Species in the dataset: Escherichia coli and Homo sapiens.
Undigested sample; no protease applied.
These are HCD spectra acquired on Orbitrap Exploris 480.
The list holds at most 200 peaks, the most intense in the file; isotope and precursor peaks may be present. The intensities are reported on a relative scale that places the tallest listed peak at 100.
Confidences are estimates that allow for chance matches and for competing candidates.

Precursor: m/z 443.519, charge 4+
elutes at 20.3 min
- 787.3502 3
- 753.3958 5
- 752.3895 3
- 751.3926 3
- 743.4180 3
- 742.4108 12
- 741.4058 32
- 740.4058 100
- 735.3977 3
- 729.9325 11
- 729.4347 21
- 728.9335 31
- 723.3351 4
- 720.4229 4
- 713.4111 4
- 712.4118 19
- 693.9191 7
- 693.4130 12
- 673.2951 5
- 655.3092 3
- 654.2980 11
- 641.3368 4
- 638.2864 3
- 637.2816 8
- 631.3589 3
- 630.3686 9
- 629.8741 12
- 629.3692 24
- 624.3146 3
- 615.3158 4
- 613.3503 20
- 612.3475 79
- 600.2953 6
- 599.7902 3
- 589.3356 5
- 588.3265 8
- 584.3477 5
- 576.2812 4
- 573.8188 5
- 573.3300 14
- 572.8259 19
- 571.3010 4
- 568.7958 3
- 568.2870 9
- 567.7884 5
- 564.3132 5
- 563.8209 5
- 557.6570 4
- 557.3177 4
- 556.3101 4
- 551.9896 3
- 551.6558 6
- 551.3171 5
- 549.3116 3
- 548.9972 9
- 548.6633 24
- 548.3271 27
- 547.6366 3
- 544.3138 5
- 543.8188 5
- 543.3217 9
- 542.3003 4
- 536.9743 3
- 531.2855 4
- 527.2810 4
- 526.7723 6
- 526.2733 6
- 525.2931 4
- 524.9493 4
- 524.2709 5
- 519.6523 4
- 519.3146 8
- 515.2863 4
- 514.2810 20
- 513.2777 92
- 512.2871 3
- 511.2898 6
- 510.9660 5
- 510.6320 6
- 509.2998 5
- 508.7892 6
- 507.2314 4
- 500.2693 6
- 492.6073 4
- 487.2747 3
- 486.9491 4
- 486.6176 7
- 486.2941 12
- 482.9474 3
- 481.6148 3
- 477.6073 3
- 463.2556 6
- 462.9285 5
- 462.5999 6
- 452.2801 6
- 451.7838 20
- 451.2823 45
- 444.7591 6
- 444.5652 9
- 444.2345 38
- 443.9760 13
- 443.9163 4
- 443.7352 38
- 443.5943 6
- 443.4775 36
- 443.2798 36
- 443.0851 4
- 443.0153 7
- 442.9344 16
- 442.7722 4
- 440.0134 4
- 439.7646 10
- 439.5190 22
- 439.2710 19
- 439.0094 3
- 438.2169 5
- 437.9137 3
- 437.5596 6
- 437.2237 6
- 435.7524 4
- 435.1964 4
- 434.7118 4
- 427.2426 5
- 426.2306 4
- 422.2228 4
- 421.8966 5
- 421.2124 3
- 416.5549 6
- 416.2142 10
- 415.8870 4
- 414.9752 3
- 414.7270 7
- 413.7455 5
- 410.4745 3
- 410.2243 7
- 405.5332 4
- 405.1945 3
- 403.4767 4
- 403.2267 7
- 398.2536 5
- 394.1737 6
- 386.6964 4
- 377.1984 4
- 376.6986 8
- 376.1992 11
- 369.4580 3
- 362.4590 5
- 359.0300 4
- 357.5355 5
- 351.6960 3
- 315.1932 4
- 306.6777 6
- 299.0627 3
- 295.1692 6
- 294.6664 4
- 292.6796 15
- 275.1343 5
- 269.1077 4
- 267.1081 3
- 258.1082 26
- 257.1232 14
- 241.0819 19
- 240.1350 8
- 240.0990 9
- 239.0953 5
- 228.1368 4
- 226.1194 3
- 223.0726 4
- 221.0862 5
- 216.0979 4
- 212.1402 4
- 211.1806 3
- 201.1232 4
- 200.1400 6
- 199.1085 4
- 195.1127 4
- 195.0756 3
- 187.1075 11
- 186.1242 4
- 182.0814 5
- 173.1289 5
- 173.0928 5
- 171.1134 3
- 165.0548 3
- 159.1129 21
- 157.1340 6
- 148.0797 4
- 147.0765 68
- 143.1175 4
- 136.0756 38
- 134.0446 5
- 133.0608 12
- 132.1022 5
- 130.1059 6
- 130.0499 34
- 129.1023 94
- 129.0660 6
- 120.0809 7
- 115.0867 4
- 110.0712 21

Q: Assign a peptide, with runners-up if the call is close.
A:
#1 KSVAKLQDERTVRKI: very high, 99%

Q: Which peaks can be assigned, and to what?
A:
* 451.2823 = y7²⁺
* 728.9335 = y12²⁺
* 548.3271 = y14³⁺
* 629.3692 = y10²⁺
* 548.6633 = y14³⁺ 13C
* 439.5190 = precursor-NH3⁴⁺ 13C
* 729.4347 = y12²⁺ 13C
* 451.7838 = y7²⁺ 13C
* 572.8259 = y9²⁺
* 439.2710 = precursor-NH3⁴⁺
* 573.3300 = y9²⁺ 13C
* 486.2941 = y12³⁺
* 629.8741 = y10²⁺ 13C
* 693.4130 = y11²⁺
* 729.9325 = y12²⁺ 13C2
* 548.9972 = y14³⁺ 13C2
* 519.3146 = y13³⁺
* 693.9191 = y11²⁺ 13C
* 200.1400 = y3-NH3²⁺
* 508.7892 = y8²⁺
* 500.2693 = b9²⁺
* 564.3132 = y9-NH3²⁺
* 132.1022 = y1
* 563.8209 = y9-H2O²⁺
* 427.2426 = b8-NH3²⁺
* 435.7524 = b8²⁺
* 519.6523 = y13³⁺ 13C
* 720.4229 = y12-NH3²⁺
* 199.1085 = b2-NH3
* 439.0094 = precursor-H2O⁴⁺

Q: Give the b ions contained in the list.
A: b8 and b9.

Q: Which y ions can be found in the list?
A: y1, y7, y8, y9, y10, y11, y12, y13 and y14.

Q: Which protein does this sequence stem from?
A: Proteasome subunit alpha-type 8 (PSMA8, Q8TAA3, Homo sapiens), residues 50 to 64 (shared; other genes: 1).

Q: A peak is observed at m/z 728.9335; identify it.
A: m/z 728.9335 is labelled y12²⁺, which refers to the last 12 residues (AKLQDERTVRKI), charge 2+.